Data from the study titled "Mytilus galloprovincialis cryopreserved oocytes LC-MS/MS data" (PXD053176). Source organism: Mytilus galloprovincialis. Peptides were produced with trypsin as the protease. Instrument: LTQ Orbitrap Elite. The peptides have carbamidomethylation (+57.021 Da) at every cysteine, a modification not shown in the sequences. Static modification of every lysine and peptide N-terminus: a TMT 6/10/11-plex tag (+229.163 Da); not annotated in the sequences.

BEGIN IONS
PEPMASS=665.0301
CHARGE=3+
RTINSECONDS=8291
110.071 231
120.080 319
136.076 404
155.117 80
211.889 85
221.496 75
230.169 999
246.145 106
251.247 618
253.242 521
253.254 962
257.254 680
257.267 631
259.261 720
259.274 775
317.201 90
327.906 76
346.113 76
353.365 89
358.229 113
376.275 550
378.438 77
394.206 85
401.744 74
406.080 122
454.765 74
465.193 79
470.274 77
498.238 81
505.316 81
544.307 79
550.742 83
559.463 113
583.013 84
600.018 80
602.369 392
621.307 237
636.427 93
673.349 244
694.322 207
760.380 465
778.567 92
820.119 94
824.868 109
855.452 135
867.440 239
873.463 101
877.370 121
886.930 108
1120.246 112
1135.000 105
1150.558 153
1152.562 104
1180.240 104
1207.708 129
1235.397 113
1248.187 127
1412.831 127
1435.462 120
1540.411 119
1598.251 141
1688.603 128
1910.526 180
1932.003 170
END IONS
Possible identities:
1. QWESIYNQIPEK (prob. 99%)
Mods: only the fixed ones | Elemental formula: C86[13C]8H143N19[15N]2O26 | Monoisotopic mass: 1992.0722 Da | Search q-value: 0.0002 | Neutral mass: 1992.068 Da
Fragment ions: {"230.17": "intact tag", "376.28": "y1+", "760.38": "b4+", "136.08": "immonium Y", "602.37": "y3+", "673.35": "b3+", "1150.56": "b7+", "855.45": "b5-H2O+", "358.23": "b1+", "873.46": "b5+", "505.32": "y2+", "544.31": "b2+", "470.27": "y6-H2O++"}